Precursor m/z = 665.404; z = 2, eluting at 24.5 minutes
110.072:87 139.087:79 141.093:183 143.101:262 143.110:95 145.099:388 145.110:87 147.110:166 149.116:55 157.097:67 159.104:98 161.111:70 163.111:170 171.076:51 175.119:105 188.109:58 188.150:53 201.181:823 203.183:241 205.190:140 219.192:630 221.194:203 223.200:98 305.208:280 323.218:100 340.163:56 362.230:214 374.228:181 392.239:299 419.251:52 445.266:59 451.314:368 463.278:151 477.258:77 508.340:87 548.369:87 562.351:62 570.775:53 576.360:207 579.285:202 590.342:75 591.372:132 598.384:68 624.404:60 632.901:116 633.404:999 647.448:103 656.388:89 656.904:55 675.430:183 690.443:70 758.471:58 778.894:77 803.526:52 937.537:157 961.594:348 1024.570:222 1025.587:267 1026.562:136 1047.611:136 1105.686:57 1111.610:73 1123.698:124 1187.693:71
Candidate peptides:
* [iTRAQ8plex]-GTIVM[Oxidation]GK[iTRAQ8plex], probability 90%
Calculated mass: 1328.7947 Da | Protein match: Putative eukaryotic peptide chain release factor GTP-binding subunit ERF3A isoform X1 (C7M84_010754, A0A3R7NZ83) | Residues: 147-153 | Taxon: Penaeus vannamei | Neutral mass: 1328.793 Da | Order taken from the database: none
Ions assigned: 451.314 (y1), 508.340 (y2), 362.230 (b1), 463.278 (b2), 576.360 (b3), 675.430 (b4), 591.372 (y3-CH4SO), 690.443 (y4-CH4SO), 803.526 (y5-CH4SO), 445.266 (b2-H2O), 548.369 (a3), 633.404 (prec-CH4SO^2+), 656.388 (prec-H2O^2+), 305.208 (cleaved tag)

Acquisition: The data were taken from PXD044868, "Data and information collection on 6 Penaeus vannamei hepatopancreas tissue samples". The origin of the sample is Penaeus vannamei. Conditions of this sample: material: hepatopancreas; treatment: white spot syndrome virus infection; time: 12 h post infection. Protease: trypsin. Which instrument? Q Exactive HF.